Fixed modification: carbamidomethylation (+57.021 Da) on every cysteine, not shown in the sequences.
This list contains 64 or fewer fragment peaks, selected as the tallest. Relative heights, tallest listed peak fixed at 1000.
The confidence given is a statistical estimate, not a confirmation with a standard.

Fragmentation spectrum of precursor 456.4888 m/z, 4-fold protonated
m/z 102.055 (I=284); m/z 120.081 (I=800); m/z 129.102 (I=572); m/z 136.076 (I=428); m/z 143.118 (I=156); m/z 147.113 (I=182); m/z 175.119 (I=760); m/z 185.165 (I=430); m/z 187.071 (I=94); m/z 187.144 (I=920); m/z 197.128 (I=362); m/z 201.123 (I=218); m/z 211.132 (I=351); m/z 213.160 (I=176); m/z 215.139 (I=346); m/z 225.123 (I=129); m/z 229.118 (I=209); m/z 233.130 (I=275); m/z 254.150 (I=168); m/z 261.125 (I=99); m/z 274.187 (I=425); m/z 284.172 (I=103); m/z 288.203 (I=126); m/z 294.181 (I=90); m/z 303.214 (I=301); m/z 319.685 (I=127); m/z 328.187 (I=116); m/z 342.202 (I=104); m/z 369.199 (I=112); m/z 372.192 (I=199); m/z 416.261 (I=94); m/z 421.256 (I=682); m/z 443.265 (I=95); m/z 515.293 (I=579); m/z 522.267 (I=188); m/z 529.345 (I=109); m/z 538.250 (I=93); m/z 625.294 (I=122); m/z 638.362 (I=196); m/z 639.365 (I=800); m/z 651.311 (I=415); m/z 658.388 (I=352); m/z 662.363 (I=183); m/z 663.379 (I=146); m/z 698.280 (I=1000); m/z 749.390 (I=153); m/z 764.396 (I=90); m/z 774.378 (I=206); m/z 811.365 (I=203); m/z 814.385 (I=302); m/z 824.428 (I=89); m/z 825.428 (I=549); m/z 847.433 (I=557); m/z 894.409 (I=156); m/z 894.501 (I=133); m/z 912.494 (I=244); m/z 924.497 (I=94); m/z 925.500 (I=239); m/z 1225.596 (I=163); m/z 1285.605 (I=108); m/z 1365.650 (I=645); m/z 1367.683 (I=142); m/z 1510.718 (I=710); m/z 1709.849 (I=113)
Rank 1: IAKPQTETEYFPDKR
Assignment confidence: 99%
Theoretical neutral mass: 1821.9261 Da; Explained intensity: 28%; Cleavages seen: 8 of 14; Neutral mass: 1821.926 Da; Residues whose order the peaks leave open: A2-K3, P4-Q5, T6-E9, P12-D13
Peak labels: 120.081 -> F immonium; 175.119 -> y1; 1510.718 -> y12; 515.293 -> y4; 825.428 -> y6; 136.076 -> Y immonium; 197.128 -> b4-NH3++; 303.214 -> y2; 102.055 -> E immonium; 662.363 -> y5; 1709.849 -> y14; 1285.605 -> y10

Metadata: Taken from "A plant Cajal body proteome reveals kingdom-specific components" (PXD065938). The sample was sourced from Nicotiana benthamiana. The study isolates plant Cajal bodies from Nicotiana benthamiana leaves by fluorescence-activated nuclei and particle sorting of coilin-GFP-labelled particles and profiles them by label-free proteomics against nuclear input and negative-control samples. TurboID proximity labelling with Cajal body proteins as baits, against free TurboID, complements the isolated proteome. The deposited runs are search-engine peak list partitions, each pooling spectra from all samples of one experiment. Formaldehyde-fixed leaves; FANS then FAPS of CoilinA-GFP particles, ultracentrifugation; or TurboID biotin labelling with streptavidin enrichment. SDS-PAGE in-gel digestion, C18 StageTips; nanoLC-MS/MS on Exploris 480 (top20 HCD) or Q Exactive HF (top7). Recorded for this sample: material: leaf nuclear fractions and isolated Cajal bodies; extract: fluorescence-activated sorted nuclei and particles, crosslink reversed; method: label-free, Orbitrap Exploris 480, top20 HCD; pooled peak list. Cleavage enzyme: trypsin. Processing: isotope clusters collapsed and converted to charge 1; other peaks left as measured.